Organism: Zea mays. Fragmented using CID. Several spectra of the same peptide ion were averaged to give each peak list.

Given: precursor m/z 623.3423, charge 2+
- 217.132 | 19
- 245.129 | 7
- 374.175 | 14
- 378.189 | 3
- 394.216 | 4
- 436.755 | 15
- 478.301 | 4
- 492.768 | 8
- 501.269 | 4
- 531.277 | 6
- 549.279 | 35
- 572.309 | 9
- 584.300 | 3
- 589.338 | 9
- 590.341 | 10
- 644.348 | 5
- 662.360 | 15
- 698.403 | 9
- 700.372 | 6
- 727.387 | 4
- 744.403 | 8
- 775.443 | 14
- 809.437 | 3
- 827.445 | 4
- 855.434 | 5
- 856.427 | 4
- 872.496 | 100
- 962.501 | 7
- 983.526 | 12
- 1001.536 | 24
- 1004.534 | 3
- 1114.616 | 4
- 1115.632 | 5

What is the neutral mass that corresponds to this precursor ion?
Taking the proton mass 1.00728 off the m/z and then multiplying by 2 gives 1244.670 Da.

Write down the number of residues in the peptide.
10 residues long.

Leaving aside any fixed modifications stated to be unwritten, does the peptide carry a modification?
No, none to report.

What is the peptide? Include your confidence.
MLEPLLHQHK [high]

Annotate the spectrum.
y7 at 872.496, y4 at 549.279, y8 at 1001.536, a2 at 217.132, y5 at 662.360, y7(2+) at 436.755, y6 at 775.443, y8-18 at 983.526, internal PLLHQ at 589.338, b8 at 962.501, b2 at 245.129, y4-18 at 531.277, y9 M+1 at 1115.632, y9 at 1114.616, y3-18 at 394.216, y8(2+) at 501.269, b5 at 584.300